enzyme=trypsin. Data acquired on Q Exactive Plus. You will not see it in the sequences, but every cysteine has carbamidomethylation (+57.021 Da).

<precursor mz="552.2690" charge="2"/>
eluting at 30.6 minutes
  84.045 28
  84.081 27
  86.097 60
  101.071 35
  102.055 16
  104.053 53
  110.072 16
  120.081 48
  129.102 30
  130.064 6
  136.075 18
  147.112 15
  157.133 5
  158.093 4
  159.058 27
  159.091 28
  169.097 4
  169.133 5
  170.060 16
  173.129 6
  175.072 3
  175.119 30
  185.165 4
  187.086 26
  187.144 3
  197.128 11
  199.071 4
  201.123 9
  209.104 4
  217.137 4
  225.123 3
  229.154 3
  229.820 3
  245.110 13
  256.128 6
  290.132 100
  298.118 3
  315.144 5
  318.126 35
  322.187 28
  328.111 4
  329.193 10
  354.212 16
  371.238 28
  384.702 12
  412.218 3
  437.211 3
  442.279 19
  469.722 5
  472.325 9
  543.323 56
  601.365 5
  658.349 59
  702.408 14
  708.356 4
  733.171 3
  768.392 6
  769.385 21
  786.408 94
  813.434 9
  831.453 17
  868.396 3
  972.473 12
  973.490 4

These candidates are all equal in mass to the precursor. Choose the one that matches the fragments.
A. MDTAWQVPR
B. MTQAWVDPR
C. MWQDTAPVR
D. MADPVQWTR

C, peptide MWQDTAPVR. b and y ions with a match: 3 for A, 2 for B, 7 for C and 2 for D.

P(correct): 0.99
Peak identities: Imm-Q-NH3 84.05; Imm-Q 101.07; Imm-M 104.05; y(1)-NH3 158.09; Imm-W 159.09; internal-AP 169.10; internal-PV-CO 169.13; y(1) 175.12; internal-PV 197.13; a(2) 290.13; internal-WQ 315.14; b(2) 318.13; y(3)-NH3 354.21; y(3) 371.24; y(7)-H2O++ 384.70; y(4) 442.28; y(5) 543.32; y(6) 658.35; y(7)-H2O 768.39; y(7)-NH3 769.39; y(7) 786.41